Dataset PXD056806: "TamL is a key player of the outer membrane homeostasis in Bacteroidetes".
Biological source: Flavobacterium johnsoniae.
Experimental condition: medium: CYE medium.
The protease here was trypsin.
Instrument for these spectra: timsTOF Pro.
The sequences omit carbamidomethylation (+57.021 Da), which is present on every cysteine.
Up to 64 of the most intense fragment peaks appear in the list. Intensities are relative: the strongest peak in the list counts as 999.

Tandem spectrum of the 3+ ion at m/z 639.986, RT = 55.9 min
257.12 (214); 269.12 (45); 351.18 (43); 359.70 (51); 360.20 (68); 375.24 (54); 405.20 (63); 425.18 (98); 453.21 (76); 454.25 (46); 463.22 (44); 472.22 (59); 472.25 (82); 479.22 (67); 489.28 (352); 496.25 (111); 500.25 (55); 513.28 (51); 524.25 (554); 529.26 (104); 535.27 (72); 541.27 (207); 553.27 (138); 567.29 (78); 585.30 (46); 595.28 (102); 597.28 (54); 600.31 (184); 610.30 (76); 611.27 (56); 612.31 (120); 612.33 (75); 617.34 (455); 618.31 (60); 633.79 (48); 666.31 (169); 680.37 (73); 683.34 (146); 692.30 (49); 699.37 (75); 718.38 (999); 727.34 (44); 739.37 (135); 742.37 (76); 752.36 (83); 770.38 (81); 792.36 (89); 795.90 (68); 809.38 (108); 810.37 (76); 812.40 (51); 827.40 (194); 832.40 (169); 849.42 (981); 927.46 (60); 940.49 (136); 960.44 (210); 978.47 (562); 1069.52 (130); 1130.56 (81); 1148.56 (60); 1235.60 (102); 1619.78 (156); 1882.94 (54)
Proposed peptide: AANAGGVAASGLEMTQNSIR (99%)
Chemical formula: C77H132N26O29S
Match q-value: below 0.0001
Observed mass: 1916.936 Da
Residues the ladder does not order: A1-N3, G5-V7, S18-R20
Ion assignments: b3 at 257.12, y6-NH3++ at 351.18, y6++ at 359.70, y3 at 375.24, b6-NH3 at 425.18, y4-NH3 at 472.25, y4 at 489.28, a7 at 513.28, b7-NH3 at 524.25, b7 at 541.27, b8-NH3 at 595.28, y5-NH3 at 600.31, b8 at 612.31, y5 at 617.34, y11++ at 618.31, b9-NH3 at 666.31, b9 at 683.34, y6 at 718.38, b10-H2O at 752.36, b10 at 770.38, y16++ at 795.90, b11-H2O at 809.38, b11-NH3 at 810.37, b11 at 827.40, y7-NH3 at 832.40, y7 at 849.42, b12 at 940.49, y8-H2O at 960.44, y8 at 978.47, b13 at 1069.52, y10-H2O at 1130.56, y10 at 1148.56, y11 at 1235.60